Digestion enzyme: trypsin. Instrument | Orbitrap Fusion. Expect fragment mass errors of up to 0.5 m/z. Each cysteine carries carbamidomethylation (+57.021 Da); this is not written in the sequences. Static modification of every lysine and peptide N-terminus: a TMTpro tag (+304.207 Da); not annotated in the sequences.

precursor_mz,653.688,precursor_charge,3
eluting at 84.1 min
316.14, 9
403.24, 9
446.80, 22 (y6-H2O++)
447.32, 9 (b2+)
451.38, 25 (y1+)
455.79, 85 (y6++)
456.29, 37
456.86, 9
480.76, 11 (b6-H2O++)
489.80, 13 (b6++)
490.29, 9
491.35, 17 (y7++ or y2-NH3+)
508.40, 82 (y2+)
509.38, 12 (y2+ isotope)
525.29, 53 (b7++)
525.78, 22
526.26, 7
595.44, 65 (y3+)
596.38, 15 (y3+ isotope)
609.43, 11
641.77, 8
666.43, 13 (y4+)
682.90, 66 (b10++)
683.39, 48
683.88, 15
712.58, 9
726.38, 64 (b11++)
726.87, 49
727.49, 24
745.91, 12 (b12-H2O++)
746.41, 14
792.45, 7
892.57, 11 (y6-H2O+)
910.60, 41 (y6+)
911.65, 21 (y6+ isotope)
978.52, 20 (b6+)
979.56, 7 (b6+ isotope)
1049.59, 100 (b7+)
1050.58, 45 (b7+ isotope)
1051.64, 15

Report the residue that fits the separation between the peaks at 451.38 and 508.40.
Gap: 57.02 | Match: glycine (G) | Residue mass: 57.02

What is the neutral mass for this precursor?
The expression (m/z − 1.00728) × 3 evaluates to 1958.042 Da.

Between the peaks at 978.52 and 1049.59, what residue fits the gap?
The step is 71.07; alanine (A) has residue mass 71.04 and matches it.

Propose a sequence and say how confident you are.
AADETWAPFASGK (99%)

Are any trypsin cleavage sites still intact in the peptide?
Count: 0.